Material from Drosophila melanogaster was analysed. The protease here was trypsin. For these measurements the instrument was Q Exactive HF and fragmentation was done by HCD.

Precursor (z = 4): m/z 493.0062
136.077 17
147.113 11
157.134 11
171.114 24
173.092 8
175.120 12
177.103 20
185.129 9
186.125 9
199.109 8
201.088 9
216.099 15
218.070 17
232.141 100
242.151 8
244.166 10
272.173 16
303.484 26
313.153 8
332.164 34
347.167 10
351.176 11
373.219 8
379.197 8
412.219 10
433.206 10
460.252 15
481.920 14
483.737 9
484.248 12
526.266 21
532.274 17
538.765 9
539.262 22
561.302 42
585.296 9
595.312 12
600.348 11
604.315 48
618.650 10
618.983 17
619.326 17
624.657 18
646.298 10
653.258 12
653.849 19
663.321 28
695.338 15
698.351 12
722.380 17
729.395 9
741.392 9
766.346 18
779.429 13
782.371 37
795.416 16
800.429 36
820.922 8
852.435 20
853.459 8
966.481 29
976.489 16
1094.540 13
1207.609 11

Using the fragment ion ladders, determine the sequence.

With m/z 493.0062 and charge 4+, the precursor has a neutral mass of 1967.996 Da.

y series, read from the C-terminus, beginning at water plus a proton (19.018):
y1 175.120: +156.102 = R
y2 232.141: +57.021 = G
y3 347.167: +115.026 = D
y4 460.252: +113.085 = L/I
y5 561.302: +101.050 = T
y6 698.351: +137.049 = H
y7 795.416: +97.065 = P
y8 852.435: +57.019 = G
y9 966.481: +114.046 = N
y10 1094.540: +128.059 = Q
y11 1207.609: +113.069 = L/I
From the last y ion up to MH+: 761.39 = a gap that this step does not resolve

b series, read from the N-terminus, starting from a proton (1.007):
b2 199.109: +198.102 = a gap consistent with P + T
b3 313.153: +114.044 = N
b4 412.219: +99.066 = V
b5 526.266: +114.047 = N
b6 663.321: +137.055 = H

Given the precursor mass, the b ion at 663.321 and the y ion at 1207.609 break bonds that are 99.08 apart: V

Sequence with mass gaps: <198.102>NVNHVLQNGPHTLDGR. L is written for L/I.

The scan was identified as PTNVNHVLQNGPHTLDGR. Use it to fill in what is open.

PT weighs 198.100, for the gap of 198.102.
The whole peptide comes to 1967.993 Da, against 1967.996 measured.

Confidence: 0.99
Ion assignments:
- a2, 171.114
- y1, 175.120
- b2, 199.109
- int(TN), 216.099
- y2, 232.141
- int(LQ), 242.151
- b3, 313.153
- b6++, 332.164
- y3, 347.167
- int(VNH), 351.176
- b4, 412.219
- y4, 460.252
- y13+++, 481.920
- y9++, 483.737
- b5, 526.266
- y10-H2O++, 538.765
- y10-NH3++, 539.262
- y5, 561.302
- y11-H2O++, 595.312
- y11++, 604.315
- y17+++, 624.657
- b6-NH3, 646.298
- y12++, 653.849
- b6, 663.321
- y6, 698.351
- y13++, 722.380
- y7, 795.416
- y8, 852.435
- y9, 966.481
- y10, 1094.540
- y11, 1207.609